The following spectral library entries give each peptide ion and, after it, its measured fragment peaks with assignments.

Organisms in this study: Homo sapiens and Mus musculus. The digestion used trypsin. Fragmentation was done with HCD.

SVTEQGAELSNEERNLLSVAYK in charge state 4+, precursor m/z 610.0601
110.071:62;114.091:49;120.081:175;129.065:69 internal GA
129.102:227 y1-H2O;130.049:50;130.086:110 y1-NH3;136.076:270 imm(Y)
147.113:252 y1;159.113:1000 a2;173.129:48 internal VT-CO;185.092:49
187.108:348 b2;197.127:52;201.124:50 internal VT;203.102:158 internal TE-CO
213.087:106 internal TE-H2O;215.139:55;231.097:160 internal TE;240.099:49 internal EQ-H2O
258.109:67 internal EQ;297.119:49;310.176:236 y2;359.157:81 internal TEQ
381.215:191 y3;386.164:56 internal EQGA;399.189:49 b4-H2O;434.226:51
450.246:53;536.284:61;567.317:272 y5;584.264:73 b6-H2O
596.839:80 y10^2;602.277:117 b6;650.363:102;655.303:75 b7-H2O
661.357:129 y11^2;668.348:88;673.314:64 b7;674.340:47
680.398:121 y6;718.381:324 y12^2;743.434:70;753.385:102 y13-NH3^2
761.897:853 y13^2;763.386:54;779.407:54;784.345:98 b8-H2O
802.356:118 b8;809.929:51 y14-NH3^2;818.439:455 y14^2;822.467:59
843.402:63;873.951:82 y15-H2O^2;874.450:138 y15-NH3^2;882.961:323 y15^2
893.498:47;918.477:73 y16^2;938.476:91 y17-NH3^2;946.990:209 y17^2
956.478:62;1002.504:110 y18-NH3^2;1011.020:84 y18^2;1213.618:95
Reliability: 99%

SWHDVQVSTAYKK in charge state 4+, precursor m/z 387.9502
110.071:426 imm(H);112.087:110;120.081:557;129.066:141
129.102:1000 y1-H2O;130.086:358 y1-NH3;136.075:697 imm(Y);143.082:88
143.117:160;145.097:87;147.113:618 y1;158.093:88
159.092:115 imm(W);159.112:195;171.113:148;173.128:279
175.119:301;183.113:211;187.107:253;187.144:104
197.129:124;199.180:164;201.123:203;228.135:181
242.666:97;243.169:138;253.093:179;257.161:124
258.142:216;259.149:103;260.197:96;262.150:214
265.661:168;268.139:194;270.191:120;275.171:182
275.209:122 y2;292.165:94;299.142:158;349.198:105 y6^2
367.673:129;374.241:260;375.241:304;399.237:196
438.273:126 y3;454.250:99 y8-NH3^2;468.255:94;473.308:121
481.727:232;486.268:123;509.310:205 y4;512.320:144
513.325:145;526.203:241 b4;544.340:102;545.352:174
546.340:113;547.308:102;596.361:113;610.356:188 y5
614.365:122;625.272:113 b5;685.405:206;697.384:265 y6
Reliability: 99%